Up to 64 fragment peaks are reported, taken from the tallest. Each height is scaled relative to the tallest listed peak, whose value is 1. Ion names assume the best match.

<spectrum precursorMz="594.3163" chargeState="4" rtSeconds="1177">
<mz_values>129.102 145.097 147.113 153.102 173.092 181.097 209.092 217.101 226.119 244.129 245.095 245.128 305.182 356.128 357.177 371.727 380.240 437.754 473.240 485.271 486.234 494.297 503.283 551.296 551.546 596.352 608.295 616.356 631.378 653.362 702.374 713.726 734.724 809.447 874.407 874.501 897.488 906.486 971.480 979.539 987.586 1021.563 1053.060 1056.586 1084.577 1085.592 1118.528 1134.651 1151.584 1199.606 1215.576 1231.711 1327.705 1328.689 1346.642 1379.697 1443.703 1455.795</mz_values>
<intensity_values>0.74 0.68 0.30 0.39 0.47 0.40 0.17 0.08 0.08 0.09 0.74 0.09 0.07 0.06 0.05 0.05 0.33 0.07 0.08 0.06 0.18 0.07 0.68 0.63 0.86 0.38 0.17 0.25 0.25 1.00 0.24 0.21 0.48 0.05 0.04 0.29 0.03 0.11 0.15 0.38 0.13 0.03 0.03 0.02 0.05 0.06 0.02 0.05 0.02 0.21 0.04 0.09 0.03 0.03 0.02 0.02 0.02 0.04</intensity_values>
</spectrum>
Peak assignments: 147.113 y(1) +K; 305.182 y(3) +SA; 503.283 y(5) +PT; 631.378 y(6) +K; 380.240 y(7)++ +K; 874.501 y(8) +D; 437.754 y(8)++; 987.586 y(9) +I; 494.297 y(9)++; 1134.651 y(10) +F; 1231.711 y(11) +P; 616.356 y(11)++; 809.447 y(15)++; 979.539 y(18)++ +PSR; 653.362 y(18)+++; 1053.060 y(19)++ +M[Oxidation]; 702.374 y(19)+++; 734.724 y(20)+++ +P; 551.296 y(20)++++; 173.092 b(2) +AT; 129.102 y(1)-H2O; 485.271 y(5)-H2O; 371.727 y(7)-NH3++; 145.097 a(2); 217.101 int PM[Oxidation]-CO; 244.129 int DK; 245.095 int PM[Oxidation]; 245.128 int PF; 357.177 int PTSA; 473.240 int PFID; 551.546 y(20)++++ isotope
Interpretation: ATPM[Oxidation]PSRPSTTPFIDKKPTSAK
Certainty: near certain, 99%
Theoretical neutral mass: 2373.2362 Da | Matched intensity: 76% | Bond coverage: 13 of 21 | Protein match: Microtubule-associated protein 4 (MAP4, P27816) | Residues: 891-912 | Species: Homo sapiens | Neutral mass: 2373.236 Da

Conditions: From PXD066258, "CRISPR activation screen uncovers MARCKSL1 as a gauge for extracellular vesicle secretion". Taxonomy: Homo sapiens. The peptides come from proteins digested with trypsin. MS2 fragmentation method: HCD.